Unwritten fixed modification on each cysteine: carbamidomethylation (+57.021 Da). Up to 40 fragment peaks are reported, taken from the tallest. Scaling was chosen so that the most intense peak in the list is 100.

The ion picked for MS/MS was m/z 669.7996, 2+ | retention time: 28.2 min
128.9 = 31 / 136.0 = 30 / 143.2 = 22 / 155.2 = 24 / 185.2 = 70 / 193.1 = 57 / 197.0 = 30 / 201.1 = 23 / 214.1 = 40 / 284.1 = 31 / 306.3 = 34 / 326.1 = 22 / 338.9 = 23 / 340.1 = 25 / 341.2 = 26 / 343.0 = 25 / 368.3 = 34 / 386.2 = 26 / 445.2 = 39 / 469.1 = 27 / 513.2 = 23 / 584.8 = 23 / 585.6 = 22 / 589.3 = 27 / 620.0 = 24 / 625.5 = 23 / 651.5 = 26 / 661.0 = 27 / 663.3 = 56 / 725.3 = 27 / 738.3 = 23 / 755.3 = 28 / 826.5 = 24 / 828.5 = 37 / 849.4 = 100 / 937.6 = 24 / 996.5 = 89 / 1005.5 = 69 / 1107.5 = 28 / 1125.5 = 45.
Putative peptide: VNEFGESYEEK[+8.0142], 0.99
Modified residues: a heavy SILAC label on K11
Calculated monoisotopic mass: 1337.5867 Da
Error: -1.5 ppm
Matched intensity: 38%
Backbone bonds with an ion: 6 of 10
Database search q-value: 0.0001
Source protein: Lipid scramblase CLPTM1L (CLPTM1L, Q96KA5)
Assignments:
| m/z | ion |
|---|---|
| 155.2 | y(1) +K[+8.0142] |
| 284.1 | y(2) +E |
| 663.3 | y(5) +SYE |
| 849.4 | y(7) +GE |
| 996.5 | y(8) +F |
| 1125.5 | y(9) +E |
| 214.1 | b(2) +VN |
| 1107.5 | y(9)-H2O |
| 197.0 | b(2)-NH3 |
| 326.1 | b(3)-NH3 |
| 661.0 | prec-H2O 2+ |
| 136.0 | imm. Y |

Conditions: The sample was obtained from Homo sapiens. Recorded for this sample: strain: HEK293 Flp-In T-REx; material: whole cell lysate; medium: SILAC DMEM high glucose with 10% dialyzed FBS; time: 72 h after siRNA transfection; silac mix: TRABD siRNA versus non-targeting siRNA. Proteins were digested with trypsin. Setup: Orbitrap Ascend, HCD. Fragment m/z values are accurate only to about 0.5.